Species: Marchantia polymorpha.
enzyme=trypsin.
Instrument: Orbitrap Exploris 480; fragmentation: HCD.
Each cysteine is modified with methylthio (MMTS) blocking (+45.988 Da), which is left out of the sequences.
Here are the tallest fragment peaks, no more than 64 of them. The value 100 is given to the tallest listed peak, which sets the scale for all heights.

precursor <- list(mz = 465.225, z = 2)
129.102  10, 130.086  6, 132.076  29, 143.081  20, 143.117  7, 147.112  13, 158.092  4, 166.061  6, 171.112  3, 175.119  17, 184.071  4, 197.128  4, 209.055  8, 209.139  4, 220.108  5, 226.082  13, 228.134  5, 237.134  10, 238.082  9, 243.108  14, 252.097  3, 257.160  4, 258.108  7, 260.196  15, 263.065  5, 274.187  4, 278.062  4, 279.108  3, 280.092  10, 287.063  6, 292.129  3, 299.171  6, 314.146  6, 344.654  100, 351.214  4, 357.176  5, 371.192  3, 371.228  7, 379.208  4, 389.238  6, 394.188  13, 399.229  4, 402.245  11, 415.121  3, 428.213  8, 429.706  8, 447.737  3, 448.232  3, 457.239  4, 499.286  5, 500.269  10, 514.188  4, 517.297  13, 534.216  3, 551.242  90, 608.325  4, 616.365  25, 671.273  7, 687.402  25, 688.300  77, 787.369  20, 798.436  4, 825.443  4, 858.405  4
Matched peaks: 143.081: b2; 143.117: int. AV-CO; 158.092: y1-NH3; 171.112: int. AV; 175.119: y1; 209.139: int. VH-CO; 228.134: int. QV; 237.134: int. VH; 257.160: y2-NH3; 274.187: y2; 278.062: int. CQ; 287.063: int. HC; 344.654: y5 2+; 351.214: a4; 379.208: b4; 394.188: y6 2+; 402.245: y3; 415.121: int. HCQ; 429.706: y7 2+; 514.188: int. VHCQ; 534.216: y4-NH3; 551.242: y4; 671.273: y5-NH3; 688.300: y5; 787.369: y6; 858.405: y7
Candidates, best first:
1) AAVHCQVR (near certain, 99%)
Calculated monoisotopic mass: 928.4371 Da | Share of listed intensity explained: 58% | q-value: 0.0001 | Precursor neutral mass: 928.435 Da
Probably mixed in: NQAVQELK (2+, m/z 465.26): 147.112: y1; 243.108: b2; 260.196: y2; 314.146: b3; 389.238: y3; 517.297: y4; 616.365: y5; 687.402: y6